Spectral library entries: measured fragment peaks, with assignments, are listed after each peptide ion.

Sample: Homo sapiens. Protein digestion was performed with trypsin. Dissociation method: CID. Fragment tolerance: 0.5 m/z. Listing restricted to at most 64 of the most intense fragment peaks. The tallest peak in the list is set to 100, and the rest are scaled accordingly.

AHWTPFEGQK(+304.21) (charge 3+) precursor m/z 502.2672
186.17	7	?
209.22	3	b2
281.50	18	?
290.30	16	y2++
297.24	5	?
301.51	7	?
310.26	24	?
318.88	29	y3++
356.82	3	?
365.77	8	?
370.80	5	b6++
374.52	13	?
383.38	10	y4++
388.44	6	?
389.35	3	?
395.37	3	b3
421.53	2	?
426.38	4	?
435.43	36	b7++
445.82	3	?
450.36	7	?
451.46	100	y1
452.46	8	y1 13C
453.39	3	?
454.79	5	?
463.82	24	b8++
464.50	3	?
469.41	2	?
470.74	5	?
472.42	9	?
478.37	5	b4-H2O
481.07	22	?
482.04	3	?
484.82	4	?
486.22	3	?
487.08	3	?
487.93	3	?
490.25	9	?
490.98	29	?
492.03	3	?
493.34	7	?
496.39	16	b4
513.84	3	?
519.03	17	b9-H2O++
527.18	4	?
528.00	68	b9++
559.37	5	?
562.47	4	y2-NH3
579.53	11	y2
580.52	2	y2 13C
614.53	3	?
619.55	8	y3-NH3
636.57	14	y3
640.10	4	?
649.13	3	y8++
672.80	4	?
674.75	4	?
675.68	3	?
740.54	21	b6
741.52	3	b6 13C
869.59	40	b7
870.59	9	b7 13C
926.65	9	b8
927.57	3	b8 13C
Estimated confidence: 99%

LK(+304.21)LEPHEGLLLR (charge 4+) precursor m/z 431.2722
194.77	11	?
215.26	4	?
235.22	3	?
243.23	11	?
244.23	2	?
259.90	3	?
273.90	17	b2++
288.30	3	y2
305.34	13	?
306.22	1	?
330.52	3	?
333.98	2	?
338.47	2	?
341.83	3	?
381.04	9	?
384.89	4	?
387.30	3	?
388.42	21	?
389.39	3	?
393.30	45	y10+++
395.05	23	b4++
395.98	2	?
401.47	3	y3
403.29	6	?
403.91	2	?
405.74	3	?
416.61	2	?
419.39	5	y7++
420.03	3	?
421.95	2	?
424.34	2	?
424.96	2	?
459.13	6	?
461.44	35	?
462.42	7	?
467.88	100	y8++
468.48	80	?
469.58	1	?
483.51	2	?
512.14	5	?
523.62	18	y9-H2O++ or y9-NH3++
524.59	2	?
529.44	2	?
531.39	2	?
532.37	6	y9++
533.05	12	?
537.40	48	y11+++
540.48	2	?
546.49	36	b2
547.48	9	b2 13C
548.50	1	?
571.31	7	y5
572.29	2	y5 13C
580.07	2	?
588.97	69	y10++
589.62	83	?
659.61	2	b3
661.77	1	?
675.55	2	?
700.59	4	y6
701.56	2	y6 13C
703.55	2	?
934.71	2	y8
935.69	1	y8 13C
Estimated confidence: 99%

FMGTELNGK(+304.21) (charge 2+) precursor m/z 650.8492
203.17	4	?
251.19	6	a2
279.21	5	b2
288.21	4	?
383.30	3	?
387.46	4	?
401.28	6	?
419.32	7	b4-H2O
437.28	7	b4
451.45	26	y1
490.37	4	?
494.26	8	?
498.40	3	?
502.75	12	?
503.45	11	?
507.46	4	?
508.50	97	y2
509.31	6	y2 13C
511.93	13	y7++
521.53	4	?
530.33	12	?
548.37	29	b5-H2O
566.33	15	b5
577.41	10	y8++
586.19	5	?
604.54	3	y3-H2O
605.53	7	y3-NH3
615.54	4	?
619.08	11	?
620.08	5	?
621.62	3	?
622.52	100	y3
623.51	10	y3 13C
624.52	6	?
629.77	7	?
632.91	12	?
633.51	26	?
634.49	3	?
638.80	3	?
642.23	94	precursor-H2O++
643.26	7	?
661.45	24	b6-H2O
662.30	3	b6-H2O 13C
679.49	16	b6
698.33	3	?
718.63	7	y4-NH3
734.92	3	?
735.67	59	y4
736.69	3	y4 13C
758.53	10	?
773.87	3	?
775.57	9	b7-H2O
776.50	17	b7-NH3
793.49	12	b7
832.60	4	b8-H2O
833.56	3	?
847.72	3	y5-NH3
850.61	4	b8
864.71	21	y5
1022.85	12	y7
1140.87	3	?
1144.99	3	?
1145.89	3	?
1177.93	3	?
Estimated confidence: 99%

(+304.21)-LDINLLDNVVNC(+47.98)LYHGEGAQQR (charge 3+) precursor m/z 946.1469
418.39	13	b1
431.30	21	y3
437.38	14	?
441.89	22	y8++
451.40	11	?
493.86	14	?
523.41	40	y9++
533.42	13	b2
559.43	100	y5
580.02	50	?
646.54	29	b3 or y11-H2O++
655.47	23	y11++
658.10	84	?
707.72	12	?
712.52	32	y12++
745.53	67	y7
753.24	13	y13-H2O++
760.64	30	b4
762.15	78	y13++
811.66	30	y14++
860.13	13	?
865.54	14	y8-NH3
868.64	47	y15++
873.80	48	b5
882.62	21	y8
909.01	12	?
913.03	21	?
917.47	19	?
918.98	35	?
920.11	13	?
924.59	22	?
925.26	10	?
926.19	33	y16++
928.50	15	?
929.61	12	?
934.53	23	?
964.54	15	?
967.99	13	?
982.61	13	y17++
986.81	70	b6
987.76	17	b6 13C
1038.04	16	?
1039.08	11	?
1045.74	28	y9
1046.81	22	?
1101.87	54	b7
1102.95	13	b7 13C
1130.70	14	?
1131.50	20	?
1139.85	34	b17++
1143.76	10	?
1184.39	11	?
1216.03	28	b8
1292.80	14	y11-NH3
1309.84	27	y11
1315.05	68	b9
1316.01	16	b9 13C
1331.94	15	b21++
1414.14	38	b10
1423.95	34	y12
1523.07	21	y13
1528.19	25	b11
1679.19	13	b12
1710.34	10	?
Estimated confidence: 90%